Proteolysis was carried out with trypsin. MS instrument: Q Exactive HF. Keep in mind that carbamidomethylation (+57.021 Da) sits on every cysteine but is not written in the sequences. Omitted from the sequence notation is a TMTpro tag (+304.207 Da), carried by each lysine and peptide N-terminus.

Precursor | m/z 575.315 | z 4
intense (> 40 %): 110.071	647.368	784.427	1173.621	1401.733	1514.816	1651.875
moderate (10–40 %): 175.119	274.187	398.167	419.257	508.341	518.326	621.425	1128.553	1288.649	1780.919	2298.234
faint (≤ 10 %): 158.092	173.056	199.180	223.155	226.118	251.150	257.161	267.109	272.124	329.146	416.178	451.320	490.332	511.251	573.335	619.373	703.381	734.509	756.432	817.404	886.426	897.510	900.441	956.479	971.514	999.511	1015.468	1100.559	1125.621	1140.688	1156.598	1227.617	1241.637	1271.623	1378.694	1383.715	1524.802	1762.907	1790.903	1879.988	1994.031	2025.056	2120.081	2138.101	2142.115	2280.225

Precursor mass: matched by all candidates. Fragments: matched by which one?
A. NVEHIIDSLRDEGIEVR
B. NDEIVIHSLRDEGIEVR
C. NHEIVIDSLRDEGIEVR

(A)
How many b and y ions does each candidate match? 18 for A, 9 for B and 12 for C.

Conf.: very high, 99%
Peak labels:
m/z 175.12: y1
m/z 274.19: y2
m/z 573.34: y5
m/z 817.40: y7
m/z 1173.62: y10
m/z 1288.65: y11
m/z 1401.73: y12
m/z 1514.82: y13
m/z 1651.88: y14
m/z 1780.92: y15
m/z 1879.99: y16
m/z 419.26: b1
m/z 518.33: b2
m/z 647.37: b3
m/z 784.43: b4
m/z 897.51: b5
m/z 1125.62: b7
m/z 2025.06: b15
m/z 158.09: y1-NH3
m/z 257.16: y2-NH3
m/z 956.48: y8-NH3
m/z 1156.60: y10-NH3
m/z 1271.62: y11-NH3
m/z 1383.72: y12-H2O
m/z 1762.91: y15-H2O
m/z 490.33: a2
m/z 619.37: a3
m/z 756.43: a4
m/z 2298.23: p
m/z 223.16: internal HI-CO
m/z 251.15: internal HI
m/z 267.11: internal EH
m/z 110.07: immonium H